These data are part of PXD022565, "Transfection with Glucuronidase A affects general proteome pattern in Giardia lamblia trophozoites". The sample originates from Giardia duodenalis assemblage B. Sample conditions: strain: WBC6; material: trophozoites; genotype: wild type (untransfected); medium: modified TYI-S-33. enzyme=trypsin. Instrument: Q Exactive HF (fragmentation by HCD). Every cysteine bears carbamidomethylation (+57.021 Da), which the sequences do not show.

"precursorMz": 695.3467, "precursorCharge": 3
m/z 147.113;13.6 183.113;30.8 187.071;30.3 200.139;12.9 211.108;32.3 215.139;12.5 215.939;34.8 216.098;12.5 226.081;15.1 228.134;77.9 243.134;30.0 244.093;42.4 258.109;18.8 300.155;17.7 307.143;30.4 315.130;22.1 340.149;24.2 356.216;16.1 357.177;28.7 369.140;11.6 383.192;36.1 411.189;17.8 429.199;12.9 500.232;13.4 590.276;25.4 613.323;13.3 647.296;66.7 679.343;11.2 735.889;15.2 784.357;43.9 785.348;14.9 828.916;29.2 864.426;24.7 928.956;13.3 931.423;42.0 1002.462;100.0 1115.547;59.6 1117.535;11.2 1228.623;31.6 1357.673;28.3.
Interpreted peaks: 147.11 y1; 307.14 y2; 590.28 y4; 647.30 y5; 784.36 y6; 931.42 y7; 1002.46 y8; 1115.55 y9; 1228.62 y10; 1357.67 y11; 679.34 y11 2+; 735.89 y12 2+; 828.92 y14 2+; 864.43 y15 2+; 928.96 y16 2+; 228.13 b2; 357.18 b3; 211.11 b2-NH3; 340.15 b3-NH3; 411.19 b4-NH3; 200.14 a2; 187.07 int. GE; 215.14 int. EL-CO; 216.10 int. NE-CO; 226.08 int. NE-H2O; 243.13 int. EL; 244.09 int. NE; 258.11 int. EAG; 300.16 int. GEL; 315.13 int. NEA; 356.22 int. LEL; 429.20 int. GELE
First choice: INEAGELELIAFHGPWCK
ID confidence: 0.99
Elemental formula: C95H142N24O27S
Error: -0.7 ppm
Explained intensity: 85%
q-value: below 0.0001
Measured neutral mass: 2083.018 Da